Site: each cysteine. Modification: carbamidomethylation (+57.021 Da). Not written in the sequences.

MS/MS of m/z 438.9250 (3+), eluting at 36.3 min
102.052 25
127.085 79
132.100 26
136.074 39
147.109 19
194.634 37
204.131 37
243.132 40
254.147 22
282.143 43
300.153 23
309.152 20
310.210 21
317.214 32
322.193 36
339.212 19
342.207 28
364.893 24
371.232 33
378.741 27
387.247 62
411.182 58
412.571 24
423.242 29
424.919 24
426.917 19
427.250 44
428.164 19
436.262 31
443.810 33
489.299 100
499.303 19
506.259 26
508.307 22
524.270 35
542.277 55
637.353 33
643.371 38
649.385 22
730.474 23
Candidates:
1. EGLELLK(+43.01)TAIGK	0.90
Mods: carbamylation on K7 | Theoretical neutral mass: 1313.7555 Da | Matched intensity: 54% | Bond coverage: 7 of 11 | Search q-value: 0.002 | Protein: Alpha-enolase (ENO1, P06733) | Position in protein: 222-233 | Protein's organism: Homo sapiens | Observed mass: 1313.753 Da | Order not shown by the fragments: E1-L3, E4-L5, L6-K7
What each peak is:
102.052 25 ?
127.085 79 ?
132.100 26 ?
136.074 39 ?
147.109 19 y1
194.634 37 y4(2+)
204.131 37 y2
243.132 40 internal LE
254.147 22 ?
282.143 43 b3-H2O
300.153 23 b3
309.152 20 ?
310.210 21 ?
317.214 32 y3
322.193 36 y6-NH3(2+)
339.212 19 ?
342.207 28 ?
364.893 24 ?
371.232 33 y4-NH3
378.741 27 ?
387.247 62 y7(2+)
411.182 58 b4-H2O
412.571 24 ?
423.242 29 ?
424.919 24 ?
426.917 19 ?
427.250 44 ?
428.164 19 ?
436.262 31 ?
443.810 33 ?
489.299 100 y5
499.303 19 y9-H2O(2+)
506.259 26 ?
508.307 22 y9(2+)
524.270 35 b5-H2O
542.277 55 b5
637.353 33 b6-H2O
643.371 38 y6-NH3
649.385 22 ?
730.474 23 ?

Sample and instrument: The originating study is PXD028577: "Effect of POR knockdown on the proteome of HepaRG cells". Sample source (organism): Homo sapiens. Sample details: strain: HepaRG; material: differentiated HepaRG cells. The proteins had been digested by trypsin. Note that the instrument was 6550 iFunnel Q-TOF LC/MS.